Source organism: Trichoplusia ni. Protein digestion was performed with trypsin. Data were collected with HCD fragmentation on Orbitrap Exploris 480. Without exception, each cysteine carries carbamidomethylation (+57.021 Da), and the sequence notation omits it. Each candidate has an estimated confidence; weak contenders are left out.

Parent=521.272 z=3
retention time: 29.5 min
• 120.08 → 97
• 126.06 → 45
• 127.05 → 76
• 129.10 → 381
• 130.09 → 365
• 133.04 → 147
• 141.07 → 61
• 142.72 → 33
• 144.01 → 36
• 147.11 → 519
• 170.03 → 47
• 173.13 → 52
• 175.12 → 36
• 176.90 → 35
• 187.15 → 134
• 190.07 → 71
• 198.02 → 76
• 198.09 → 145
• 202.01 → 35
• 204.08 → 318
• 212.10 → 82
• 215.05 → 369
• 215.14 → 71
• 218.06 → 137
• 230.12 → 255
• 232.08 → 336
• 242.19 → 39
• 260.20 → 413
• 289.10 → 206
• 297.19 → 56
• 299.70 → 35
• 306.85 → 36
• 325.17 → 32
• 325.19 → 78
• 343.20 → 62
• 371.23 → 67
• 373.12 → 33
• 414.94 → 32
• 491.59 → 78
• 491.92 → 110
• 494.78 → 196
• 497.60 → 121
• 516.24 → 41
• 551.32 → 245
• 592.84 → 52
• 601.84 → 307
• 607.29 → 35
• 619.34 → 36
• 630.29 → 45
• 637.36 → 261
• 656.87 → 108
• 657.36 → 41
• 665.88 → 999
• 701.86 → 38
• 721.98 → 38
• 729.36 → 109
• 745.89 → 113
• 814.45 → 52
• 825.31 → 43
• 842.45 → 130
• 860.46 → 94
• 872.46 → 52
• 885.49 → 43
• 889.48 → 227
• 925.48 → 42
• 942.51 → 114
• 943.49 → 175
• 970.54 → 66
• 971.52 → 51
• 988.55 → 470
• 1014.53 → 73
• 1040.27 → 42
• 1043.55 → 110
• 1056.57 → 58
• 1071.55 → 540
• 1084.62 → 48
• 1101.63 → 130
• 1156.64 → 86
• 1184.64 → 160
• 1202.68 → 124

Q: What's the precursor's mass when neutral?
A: A neutral mass of 1560.794 Da follows from (m/z − 1.00728) × 3.

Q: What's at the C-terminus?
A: Residue: lysine (K).

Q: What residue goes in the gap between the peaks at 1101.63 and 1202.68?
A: For a gap of 101.05, the match is threonine (T), with residue mass 101.05.

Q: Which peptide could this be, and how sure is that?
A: ACGATIVNRTEELK [99%]

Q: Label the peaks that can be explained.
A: 665.88 (y12++); 147.11 (y1+); 988.55 (y8+); 260.20 (y2+); 129.10 (y1-H2O+); 130.09 (y1-NH3+); 232.08 (b2+); 204.08 (a2+); 601.84 (y10++); 637.36 (y11++); 230.12 (int. GAT); 551.32 (y9++); 889.48 (y7+); 289.10 (b3+); 494.78 (y8++); 943.49 (b9+); 133.04 (imm(C(cam))); 218.06 (int. CG); 187.15 (int. TI-CO); 1101.63 (y9+); 1202.68 (y10+); 497.60 (y13+++); 745.89 (y13++); 656.87 (y12-H2O++); 212.10 (int. GAT-H2O); 190.07 (int. CG-CO); 215.14 (int. TI); 371.23 (y3-H2O+); 970.54 (y8-H2O+); 343.20 (int. GATI); 592.84 (y10-H2O++); 872.46 (y7-NH3+); 971.52 (y8-NH3+); 657.36 (y12-NH3++); 516.24 (int. RTEE); 242.19 (y2-H2O+); 619.34 (y5+)